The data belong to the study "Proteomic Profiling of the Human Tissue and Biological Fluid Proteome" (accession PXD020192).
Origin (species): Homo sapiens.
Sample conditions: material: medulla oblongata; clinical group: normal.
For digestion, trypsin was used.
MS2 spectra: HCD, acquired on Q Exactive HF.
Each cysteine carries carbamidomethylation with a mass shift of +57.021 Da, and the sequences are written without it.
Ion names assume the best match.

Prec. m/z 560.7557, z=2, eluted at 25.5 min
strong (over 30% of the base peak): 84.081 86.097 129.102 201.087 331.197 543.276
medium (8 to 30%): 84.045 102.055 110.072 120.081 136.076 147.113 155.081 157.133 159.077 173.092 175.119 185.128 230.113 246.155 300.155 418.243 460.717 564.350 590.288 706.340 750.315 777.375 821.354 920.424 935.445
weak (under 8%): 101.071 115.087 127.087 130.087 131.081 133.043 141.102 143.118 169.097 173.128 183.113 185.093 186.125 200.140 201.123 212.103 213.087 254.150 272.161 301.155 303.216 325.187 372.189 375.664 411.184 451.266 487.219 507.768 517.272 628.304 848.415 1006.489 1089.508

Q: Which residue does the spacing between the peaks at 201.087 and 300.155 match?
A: The gap equals 99.068 and corresponds to valine (V), which has a residue mass of 99.068.

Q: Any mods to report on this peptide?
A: No reportable modification.

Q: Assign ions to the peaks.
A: 84.045 = imm E-H2O; 84.081 = imm K-NH3; 102.055 = imm E; 129.102 = y1-H2O; 130.087 = y1-NH3; 133.043 = imm C(cam); 147.113 = y1; 173.092 = a2; 201.087 = b2; 272.161 = a3; 300.155 = b3; 303.216 = y2; 375.664 = y6(2+); 411.184 = y7(2+); 418.243 = y3; 460.717 = y8(2+); 590.288 = y5; 750.315 = y6; 821.354 = y7; 920.424 = y8

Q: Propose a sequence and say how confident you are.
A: AEVACGDDRK
Match probability: 99%

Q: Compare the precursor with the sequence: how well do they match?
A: The deviation from the calculated m/z of 560.7562 is -0.9 ppm.

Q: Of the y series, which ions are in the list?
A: y1, y2, y3, y5, y6, y7 and y8.